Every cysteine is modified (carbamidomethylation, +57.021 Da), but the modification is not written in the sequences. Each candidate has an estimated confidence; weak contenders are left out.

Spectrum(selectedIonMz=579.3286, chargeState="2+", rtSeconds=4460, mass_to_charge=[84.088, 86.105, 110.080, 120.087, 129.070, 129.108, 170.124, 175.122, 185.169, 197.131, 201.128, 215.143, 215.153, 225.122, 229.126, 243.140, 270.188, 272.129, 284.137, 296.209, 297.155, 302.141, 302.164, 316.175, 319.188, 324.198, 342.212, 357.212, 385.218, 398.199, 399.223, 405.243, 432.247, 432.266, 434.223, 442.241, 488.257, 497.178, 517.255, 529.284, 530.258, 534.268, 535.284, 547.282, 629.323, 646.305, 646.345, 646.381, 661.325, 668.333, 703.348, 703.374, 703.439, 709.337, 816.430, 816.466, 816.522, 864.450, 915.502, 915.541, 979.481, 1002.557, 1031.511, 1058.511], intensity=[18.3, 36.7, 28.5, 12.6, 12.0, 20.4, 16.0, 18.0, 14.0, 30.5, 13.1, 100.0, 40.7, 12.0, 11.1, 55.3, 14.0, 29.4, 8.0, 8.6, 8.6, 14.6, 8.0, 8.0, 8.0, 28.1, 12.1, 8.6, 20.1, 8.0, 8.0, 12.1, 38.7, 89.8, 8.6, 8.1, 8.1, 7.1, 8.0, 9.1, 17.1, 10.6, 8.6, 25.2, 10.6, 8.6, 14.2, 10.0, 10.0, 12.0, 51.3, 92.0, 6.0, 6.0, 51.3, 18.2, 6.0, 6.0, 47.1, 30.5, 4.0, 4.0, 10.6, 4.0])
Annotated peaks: {"175.122": "y1", "201.128": "int. DL-CO", "215.143": "a2", "225.122": "b2-H2O", "229.126": "int. DL", "243.140": "b2", "270.188": "int. VIG", "272.129": "int. GVD", "302.141": "y3-NH3", "319.188": "y3", "324.198": "b3-H2O", "342.212": "b3", "385.218": "int. IGVD", "432.266": "y4", "529.284": "y5-H2O", "530.258": "y5-NH3", "547.282": "y5", "629.323": "y6-NH3", "646.345": "y6", "703.374": "y7", "816.466": "y8", "915.541": "y9"}
Best candidate: EIVIGVDLGSR (prob. 0.50); EIVIGVDIGSR (prob. 0.50)

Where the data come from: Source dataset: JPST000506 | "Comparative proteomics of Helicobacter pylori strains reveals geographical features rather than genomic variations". Experimental condition: organism: Helicobacter pylori. Proteins were proteolysed with trypsin.